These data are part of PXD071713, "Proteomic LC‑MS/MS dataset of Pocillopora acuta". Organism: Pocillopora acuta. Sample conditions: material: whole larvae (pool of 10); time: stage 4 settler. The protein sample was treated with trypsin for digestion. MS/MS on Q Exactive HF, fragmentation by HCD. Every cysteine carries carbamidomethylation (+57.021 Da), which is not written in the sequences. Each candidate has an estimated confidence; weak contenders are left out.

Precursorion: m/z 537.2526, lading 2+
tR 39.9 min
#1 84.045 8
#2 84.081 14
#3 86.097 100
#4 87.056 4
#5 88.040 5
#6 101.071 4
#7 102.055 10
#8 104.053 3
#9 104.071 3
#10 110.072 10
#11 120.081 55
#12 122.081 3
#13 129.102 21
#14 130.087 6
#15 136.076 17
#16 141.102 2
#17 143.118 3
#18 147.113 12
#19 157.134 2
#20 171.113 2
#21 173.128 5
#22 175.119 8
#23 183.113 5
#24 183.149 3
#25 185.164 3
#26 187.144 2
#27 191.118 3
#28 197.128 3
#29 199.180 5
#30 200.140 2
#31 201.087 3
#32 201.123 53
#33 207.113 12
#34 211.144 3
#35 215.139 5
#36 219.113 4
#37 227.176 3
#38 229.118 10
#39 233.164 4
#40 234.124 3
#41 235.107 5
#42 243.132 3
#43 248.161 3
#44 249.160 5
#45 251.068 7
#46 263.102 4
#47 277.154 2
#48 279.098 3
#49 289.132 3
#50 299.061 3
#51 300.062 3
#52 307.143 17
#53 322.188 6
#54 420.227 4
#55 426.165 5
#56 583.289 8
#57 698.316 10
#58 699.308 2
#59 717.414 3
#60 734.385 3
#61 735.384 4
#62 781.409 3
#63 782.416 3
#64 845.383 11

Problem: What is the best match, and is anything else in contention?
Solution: DLFDYLCK, confident, 99%

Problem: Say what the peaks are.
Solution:
mz,ion
86.097,Imm-L/I
120.081,Imm-F
201.123,a2
129.102,y1-H2O
136.076,Imm-Y
307.143,y2
84.081,Imm-K-NH3
147.113,y1
845.383,y6
229.118,b2
698.316,y5
583.289,y4
130.087,y1-NH3
249.160,internal YL-CO
235.107,internal FD-CO
88.040,a1
426.165,internal FDY
420.227,y3
263.102,internal FD
289.132,y2-H2O
279.098,internal DY
277.154,internal YL

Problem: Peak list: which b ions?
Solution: b2.